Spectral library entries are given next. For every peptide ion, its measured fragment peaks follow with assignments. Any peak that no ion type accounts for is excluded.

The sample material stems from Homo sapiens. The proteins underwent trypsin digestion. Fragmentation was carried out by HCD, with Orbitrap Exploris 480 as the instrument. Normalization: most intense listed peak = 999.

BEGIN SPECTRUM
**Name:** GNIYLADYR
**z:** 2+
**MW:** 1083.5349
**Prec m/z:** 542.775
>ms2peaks
1) 136.075/439 Imm-Y
2) 144.077/39 a2
3) 155.045/155 b2-NH3
4) 157.134/30 LA-CO internal
5) 158.092/36 y1-NH3
6) 172.071/669 b2
7) 175.119/158 y1
8) 185.129/18 LA internal
9) 200.140/43 NI-CO internal
10) 228.133/35 NI internal
11) 249.160/150 IY-CO internal
12) 257.160/106 a3
13) 268.130/24 b3-NH3
14) 277.154/92 IY internal
15) 285.155/206 b3
16) 300.153/19 LAD internal
17) 321.157/78 y2-NH3
18) 338.182/999 y2
19) 436.185/27 y3-NH3
20) 448.219/18 b4
21) 453.209/73 y3
22) 507.218/17 y4-NH3
23) 524.247/257 y4
24) 620.305/22 y5-NH3
25) 637.329/519 y5
26) 800.391/712 y6
27) 913.472/114 y7
END SPECTRUM
Reliability: high, 99%

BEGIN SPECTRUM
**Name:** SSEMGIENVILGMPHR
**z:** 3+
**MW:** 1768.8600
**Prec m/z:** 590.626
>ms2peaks
1) 143.118/106 GI-CO internal
2) 147.077/216 a2
3) 157.061/234 b2-H2O
4) 171.112/99 GI internal
5) 175.071/268 b2
6) 175.119/158 y1
7) 217.081/87 SE internal
8) 244.093/110 EN internal
9) 286.101/351 b3-H2O
10) 304.113/224 b3
11) 392.205/96 y3-NH3
12) 409.231/412 y3
13) 540.275/109 y4
14) 597.292/851 y5
15) 710.376/999 y6
16) 823.456/648 y7
17) 922.530/100 y8
18) 947.412/112 b9
19) 1036.573/135 y9
END SPECTRUM
Reliability: high, 99%

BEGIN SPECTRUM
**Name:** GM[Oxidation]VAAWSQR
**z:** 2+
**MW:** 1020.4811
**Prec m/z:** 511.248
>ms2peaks
1) 141.066/155 b2-CH4SO
2) 143.118/68 VA-CO internal
3) 159.091/84 Imm-W
4) 171.114/68 VA internal
5) 175.120/194 y1
6) 205.064/999 b2
7) 216.099/61 SQ internal
8) 304.135/159 b3
9) 382.209/71 b5-CH4SO
10) 390.212/174 y3
11) 576.291/302 y4
12) 647.328/446 y5
13) 718.368/673 y6
14) 817.433/522 y7
END SPECTRUM
Reliability: high, 99%

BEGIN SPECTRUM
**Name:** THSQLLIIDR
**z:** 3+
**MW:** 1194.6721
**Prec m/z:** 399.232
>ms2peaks
1) 110.071/250 Imm-H
2) 175.119/874 y1
3) 229.120/173 ID internal
4) 239.115/474 b2
5) 273.121/150 y2-NH3
6) 290.146/301 y2
7) 403.230/761 y3
8) 436.195/299 b4-H2O
9) 454.204/456 b4
10) 516.317/999 y4
11) 567.286/519 b5
12) 680.368/157 b6
END SPECTRUM
Reliability: high, 99%

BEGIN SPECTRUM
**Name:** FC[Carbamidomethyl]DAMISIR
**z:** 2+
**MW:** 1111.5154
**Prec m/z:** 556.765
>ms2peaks
1) 120.081/999 Imm-F
2) 175.120/269 y1
3) 308.103/161 b2
4) 375.233/188 y3
5) 619.359/198 y5
6) 690.401/386 y6
7) 805.425/869 y7
8) 965.458/396 y8
END SPECTRUM
Reliability: high, 99%